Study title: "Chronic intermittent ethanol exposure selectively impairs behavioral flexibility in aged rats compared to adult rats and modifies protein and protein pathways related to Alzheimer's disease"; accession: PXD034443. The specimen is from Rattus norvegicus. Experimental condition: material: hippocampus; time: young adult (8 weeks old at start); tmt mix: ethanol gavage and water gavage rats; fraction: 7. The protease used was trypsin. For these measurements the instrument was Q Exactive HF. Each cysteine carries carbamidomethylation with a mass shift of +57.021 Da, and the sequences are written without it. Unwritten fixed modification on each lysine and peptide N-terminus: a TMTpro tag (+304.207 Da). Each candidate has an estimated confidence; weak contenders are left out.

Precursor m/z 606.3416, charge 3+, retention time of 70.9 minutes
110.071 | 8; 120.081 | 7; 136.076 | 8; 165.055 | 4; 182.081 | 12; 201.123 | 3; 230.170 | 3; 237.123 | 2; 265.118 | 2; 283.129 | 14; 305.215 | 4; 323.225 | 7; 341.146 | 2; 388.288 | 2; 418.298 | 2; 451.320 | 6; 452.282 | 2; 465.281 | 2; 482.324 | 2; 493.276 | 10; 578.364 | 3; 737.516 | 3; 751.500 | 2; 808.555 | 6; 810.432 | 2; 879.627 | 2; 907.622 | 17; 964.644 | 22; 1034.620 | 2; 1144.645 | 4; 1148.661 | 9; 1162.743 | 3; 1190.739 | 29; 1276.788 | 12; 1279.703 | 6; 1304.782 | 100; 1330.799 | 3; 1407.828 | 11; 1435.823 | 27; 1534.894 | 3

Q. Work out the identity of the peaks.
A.
182.081: y1+ +Y
283.129: y2+ +T
737.516: b1+ +K
808.555: b2+ +A
907.622: b3+ +V
964.644: b4+ +G
1190.739: b6+ +PE
1304.782: b7+ +N
1435.823: b8+ +M
1534.894: b9+ +V
265.118: y2-H2O+
879.627: a3+
1162.743: a6+
1276.788: a7+
1407.828: a8+
201.123: internal-VT
341.146: internal-PEN
136.076: immonium Y
305.215: whole tag

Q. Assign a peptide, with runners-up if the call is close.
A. KAVGPENMVTY
Certainty: almost certain, 99%

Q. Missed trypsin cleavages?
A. The peptide has 1, after K1.

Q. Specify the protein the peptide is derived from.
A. OX-2 membrane glycoprotein (Cd200, P04218), residues 68 to 78.